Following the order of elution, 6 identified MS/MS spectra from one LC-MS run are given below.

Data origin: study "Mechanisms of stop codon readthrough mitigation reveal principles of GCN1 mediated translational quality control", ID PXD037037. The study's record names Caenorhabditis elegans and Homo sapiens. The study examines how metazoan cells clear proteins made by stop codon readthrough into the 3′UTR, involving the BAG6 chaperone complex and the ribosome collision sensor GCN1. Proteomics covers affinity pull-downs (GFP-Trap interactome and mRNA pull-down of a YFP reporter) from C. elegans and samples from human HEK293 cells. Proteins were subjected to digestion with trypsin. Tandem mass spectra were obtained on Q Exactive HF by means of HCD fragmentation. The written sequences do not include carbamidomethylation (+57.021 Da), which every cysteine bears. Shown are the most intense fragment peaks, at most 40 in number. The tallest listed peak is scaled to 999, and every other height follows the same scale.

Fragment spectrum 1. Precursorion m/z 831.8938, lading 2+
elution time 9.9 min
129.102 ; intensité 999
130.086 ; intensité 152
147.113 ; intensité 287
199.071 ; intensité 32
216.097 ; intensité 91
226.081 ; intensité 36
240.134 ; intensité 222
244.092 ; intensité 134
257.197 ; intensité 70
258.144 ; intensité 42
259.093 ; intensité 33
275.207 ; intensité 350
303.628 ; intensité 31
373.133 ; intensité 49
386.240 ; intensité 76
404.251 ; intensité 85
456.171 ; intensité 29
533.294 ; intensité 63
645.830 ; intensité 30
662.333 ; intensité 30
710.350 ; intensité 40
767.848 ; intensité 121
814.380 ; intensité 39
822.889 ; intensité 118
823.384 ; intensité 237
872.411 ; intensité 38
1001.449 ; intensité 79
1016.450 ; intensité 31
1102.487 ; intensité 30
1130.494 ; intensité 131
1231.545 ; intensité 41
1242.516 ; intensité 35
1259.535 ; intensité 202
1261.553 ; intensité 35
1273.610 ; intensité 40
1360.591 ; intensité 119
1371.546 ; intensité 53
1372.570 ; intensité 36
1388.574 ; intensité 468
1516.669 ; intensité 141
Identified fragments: y1 = 147.113, y2 = 275.207, y3 = 404.251, y4 = 533.294, y5 = 662.333, y10 2+ = 645.830, y11 2+ = 710.350, b2 = 244.092, b3 = 373.133, b7 = 872.411, b8 = 1001.449, b9 = 1130.494, b10 = 1259.535, b11 = 1388.574, b12 = 1516.669, y1-H2O = 129.102, y1-NH3 = 130.086, y2-H2O = 257.197, y3-H2O = 386.240, y10-NH3 = 1273.610, b2-H2O = 226.081, b4-H2O = 456.171, b10-NH3 = 1242.516, b11-NH3 = 1371.546, a2 = 216.097, a10 = 1231.545, a11 = 1360.591, parent-H2O 2+ = 822.889, parent-NH3 2+ = 823.384, int. EK-H2O = 240.134, int. EK = 258.144, int. EE = 259.093
Possible identities:
* NEETLREEEEEKK, confident, 99%
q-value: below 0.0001; Source protein: Small ribosomal subunit protein mS25 (MRPS25, P82663); Protein positions: 109-121

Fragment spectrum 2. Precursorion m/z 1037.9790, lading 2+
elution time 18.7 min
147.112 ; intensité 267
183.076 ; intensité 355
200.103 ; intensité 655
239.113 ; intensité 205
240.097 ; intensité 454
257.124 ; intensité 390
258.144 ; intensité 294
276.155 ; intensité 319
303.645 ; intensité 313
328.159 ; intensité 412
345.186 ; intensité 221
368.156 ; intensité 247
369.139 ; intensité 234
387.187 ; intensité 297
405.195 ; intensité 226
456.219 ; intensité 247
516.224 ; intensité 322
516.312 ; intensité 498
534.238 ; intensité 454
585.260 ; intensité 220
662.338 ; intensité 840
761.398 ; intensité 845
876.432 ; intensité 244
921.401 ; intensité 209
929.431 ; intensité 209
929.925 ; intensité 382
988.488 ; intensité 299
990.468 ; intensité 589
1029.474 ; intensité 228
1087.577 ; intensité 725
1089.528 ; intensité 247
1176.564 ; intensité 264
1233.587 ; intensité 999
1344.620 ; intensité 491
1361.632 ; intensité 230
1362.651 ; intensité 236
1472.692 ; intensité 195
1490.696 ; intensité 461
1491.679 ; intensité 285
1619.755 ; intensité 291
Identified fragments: y1 = 147.112, y2 = 276.155, y3 = 405.195, y4 = 534.238, y5 = 662.338, y6 = 761.398, y7 = 876.432, y8 = 990.468, y9 = 1089.528, y10 = 1176.564, y11 = 1233.587, y12 = 1361.632, y13 = 1490.696, y14 = 1619.755, b2 = 200.103, b3 = 328.159, b4 = 456.219, b5 = 585.260, y2-H2O = 258.144, y3-H2O = 387.187, y4-H2O = 516.224, y12-NH3 = 1344.620, y13-H2O = 1472.692, y16-H2O 2+ = 929.431, y16-NH3 2+ = 929.925, b2-NH3 = 183.076, parent-NH3 2+ = 1029.474, int. QQ = 257.124
Possible identities:
* AQQQEEQGSVNDVKEEEK, confident, 99%
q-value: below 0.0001; Source protein: Ribosomal biogenesis protein LAS1L (LAS1L, Q9Y4W2); Protein positions: 552-569

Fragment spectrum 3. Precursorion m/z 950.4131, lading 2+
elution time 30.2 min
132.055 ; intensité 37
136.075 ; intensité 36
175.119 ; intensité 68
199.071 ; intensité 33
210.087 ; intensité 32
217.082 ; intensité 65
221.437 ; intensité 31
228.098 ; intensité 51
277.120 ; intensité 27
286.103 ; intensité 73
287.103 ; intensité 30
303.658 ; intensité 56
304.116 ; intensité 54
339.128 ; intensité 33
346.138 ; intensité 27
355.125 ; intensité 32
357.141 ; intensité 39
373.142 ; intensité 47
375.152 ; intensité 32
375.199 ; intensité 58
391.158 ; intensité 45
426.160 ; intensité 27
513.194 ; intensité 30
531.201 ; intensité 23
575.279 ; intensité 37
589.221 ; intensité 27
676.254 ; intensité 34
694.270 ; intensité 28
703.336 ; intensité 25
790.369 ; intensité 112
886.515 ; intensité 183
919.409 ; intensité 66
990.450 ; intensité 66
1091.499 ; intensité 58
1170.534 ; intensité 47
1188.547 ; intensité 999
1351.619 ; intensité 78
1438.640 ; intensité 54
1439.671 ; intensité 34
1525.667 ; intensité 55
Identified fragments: y1 = 175.119, y3 = 375.199, y5 = 575.279, y6 = 703.336, y7 = 790.369, y8 = 919.409, y9 = 990.450, y10 = 1091.499, y11 = 1188.547, y12 = 1351.619, y13 = 1438.640, y14 = 1525.667, b4 = 375.152, y11-H2O = 1170.534, b3-H2O = 228.098, b4-H2O = 357.141, b6-H2O = 531.201, b7-H2O = 694.270, int. SE-H2O = 199.071, int. SE = 217.082, int. SSE-H2O = 286.103, int. SSE = 304.116, Imm-Y = 136.075
Possible identities:
* ASSESSYPTAESQAEAER, confident, 99%
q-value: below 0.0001; Source protein: mRNA export factor GLE1 (GLE1, Q53GS7); Protein positions: 296-313

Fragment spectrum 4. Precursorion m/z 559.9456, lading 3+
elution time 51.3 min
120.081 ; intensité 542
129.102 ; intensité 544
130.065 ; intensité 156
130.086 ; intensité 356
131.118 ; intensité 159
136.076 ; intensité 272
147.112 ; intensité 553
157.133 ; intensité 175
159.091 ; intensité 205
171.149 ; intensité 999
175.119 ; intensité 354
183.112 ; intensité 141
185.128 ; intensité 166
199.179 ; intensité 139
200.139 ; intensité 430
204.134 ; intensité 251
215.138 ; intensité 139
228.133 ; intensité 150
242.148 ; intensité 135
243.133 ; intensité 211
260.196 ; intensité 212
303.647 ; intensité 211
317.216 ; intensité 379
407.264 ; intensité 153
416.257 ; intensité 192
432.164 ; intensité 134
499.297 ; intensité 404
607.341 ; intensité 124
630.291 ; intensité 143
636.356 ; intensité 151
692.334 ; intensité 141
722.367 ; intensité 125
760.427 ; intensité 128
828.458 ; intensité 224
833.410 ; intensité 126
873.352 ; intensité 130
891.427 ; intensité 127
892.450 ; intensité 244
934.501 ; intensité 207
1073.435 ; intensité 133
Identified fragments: y1 = 147.112, y2 = 260.196, y3 = 407.264, y3 2+ = 204.134, y5 = 607.341, y6 = 722.367, b5 = 630.291, y1-H2O = 129.102, y1-NH3 = 130.086, y7-NH3 = 833.410, a2 = 171.149, int. CRD = 432.164, Imm-F = 120.081
Possible identities:
* VVCRDPTQDAEFLK, fairly confident, 90%
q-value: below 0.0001; Source protein: Paraneoplastic antigen-like protein 8A (PNMA8A, Q86V59); Protein positions: 95-108

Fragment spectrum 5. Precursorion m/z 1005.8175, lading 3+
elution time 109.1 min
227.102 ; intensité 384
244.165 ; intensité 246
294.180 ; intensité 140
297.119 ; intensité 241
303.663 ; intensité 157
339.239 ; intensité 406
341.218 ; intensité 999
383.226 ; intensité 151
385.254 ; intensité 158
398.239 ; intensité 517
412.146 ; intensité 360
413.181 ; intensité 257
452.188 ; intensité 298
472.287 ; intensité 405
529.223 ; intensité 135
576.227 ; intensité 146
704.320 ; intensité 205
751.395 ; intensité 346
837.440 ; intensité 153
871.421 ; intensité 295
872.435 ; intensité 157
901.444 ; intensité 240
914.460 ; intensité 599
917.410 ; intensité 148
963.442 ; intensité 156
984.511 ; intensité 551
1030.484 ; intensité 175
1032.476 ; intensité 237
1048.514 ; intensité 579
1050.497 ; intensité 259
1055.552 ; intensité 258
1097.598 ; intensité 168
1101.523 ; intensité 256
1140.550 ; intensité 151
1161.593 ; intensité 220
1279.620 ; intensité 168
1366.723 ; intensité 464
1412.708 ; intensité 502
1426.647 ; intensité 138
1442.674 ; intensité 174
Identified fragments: y2 = 244.165, y3 = 341.218, y4 = 398.239, y8 = 901.444, y9 = 1048.514, y10 = 1161.593, b5 = 529.223, b12 = 1279.620, b13 = 1442.674, y8-CH4SO = 837.440, y9-CH4SO = 984.511, y10-CH4SO = 1097.598, b3-H2O = 297.119, b4-H2O = 412.146, b25-NH3 2+ = 1426.647, int. PLK = 339.239, int. PEW = 413.181, int. PDAEY = 576.227
Possible identities:
* EGQDVPLKPDAEYPEWLFEM[Oxidation]NLGPPK, fairly confident, 90%
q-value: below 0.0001; Source protein: Large ribosomal subunit protein mL54 (MRPL54, Q6P161); Protein positions: 80-105

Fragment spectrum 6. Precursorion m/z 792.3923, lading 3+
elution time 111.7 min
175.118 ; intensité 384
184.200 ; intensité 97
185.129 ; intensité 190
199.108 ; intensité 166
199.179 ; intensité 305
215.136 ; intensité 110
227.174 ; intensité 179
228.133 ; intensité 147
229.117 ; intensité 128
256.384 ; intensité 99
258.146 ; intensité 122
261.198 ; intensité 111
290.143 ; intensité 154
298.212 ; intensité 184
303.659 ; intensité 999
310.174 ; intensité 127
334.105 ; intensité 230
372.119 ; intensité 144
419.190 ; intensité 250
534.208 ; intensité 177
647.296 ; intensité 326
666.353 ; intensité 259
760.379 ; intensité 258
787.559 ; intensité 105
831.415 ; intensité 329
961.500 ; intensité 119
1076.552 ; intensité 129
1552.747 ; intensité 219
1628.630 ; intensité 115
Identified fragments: y1 = 175.118, y2 = 290.143, y3 = 419.190, y4 = 534.208, y5 = 647.296, y6 = 760.379, y7 = 831.415, b2 = 227.174, b3 = 298.212, a2 = 199.179, int. LA = 185.129, int. IT = 215.136, int. ID = 229.117
Possible identities:
* LLAITQEASDTSWQALIDEDR, fairly confident, 90%
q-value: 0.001; Source protein: Sarcolemmal membrane-associated protein (SLMAP, Q14BN4); Protein positions: 192-212